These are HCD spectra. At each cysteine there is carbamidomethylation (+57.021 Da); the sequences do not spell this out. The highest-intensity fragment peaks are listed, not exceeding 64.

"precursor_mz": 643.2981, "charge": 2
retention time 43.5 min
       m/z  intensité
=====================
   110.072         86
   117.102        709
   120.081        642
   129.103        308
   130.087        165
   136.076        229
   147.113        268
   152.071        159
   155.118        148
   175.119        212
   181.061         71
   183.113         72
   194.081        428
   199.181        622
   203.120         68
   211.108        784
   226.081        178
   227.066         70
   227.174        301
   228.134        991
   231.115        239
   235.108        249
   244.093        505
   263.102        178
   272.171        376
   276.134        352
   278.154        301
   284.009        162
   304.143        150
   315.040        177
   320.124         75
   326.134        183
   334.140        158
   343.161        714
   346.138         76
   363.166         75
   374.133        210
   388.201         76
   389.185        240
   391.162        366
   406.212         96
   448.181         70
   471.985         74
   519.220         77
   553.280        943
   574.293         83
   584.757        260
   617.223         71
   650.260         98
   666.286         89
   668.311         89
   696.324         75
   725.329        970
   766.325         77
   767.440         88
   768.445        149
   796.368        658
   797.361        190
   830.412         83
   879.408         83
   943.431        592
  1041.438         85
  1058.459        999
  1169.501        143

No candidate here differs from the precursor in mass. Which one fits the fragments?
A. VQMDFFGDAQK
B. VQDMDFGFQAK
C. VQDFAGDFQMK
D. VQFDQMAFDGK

VQDFAGDFQMK, listed as C.

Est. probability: 99%
Ion assignments: 1058.459: y9 | 228.134: b2 | 725.329: y6 | 553.280: y4 | 211.108: b2-17 | 343.161: b3 | 796.368: y7 | 120.081: F immonium | 943.431: y8 | 244.093: int QD | 391.162: int QDF | 276.134: int FQ | 129.103: y1-18 | 278.154: y2 | 147.113: y1 | 584.757: y10-18^2+ | 235.108: int DF-28 | 389.185: y3-17 | 326.134: b3-17 | 263.102: int DF | 130.087: y1-17 | 334.140: int DFA | 1169.501: y10-17 | 406.212: y3 | 668.311: y5 | 1041.438: y9-17 | 388.201: y3-18 | 363.166: y6^2+ | 320.124: int GDF | 448.181: int GDFQ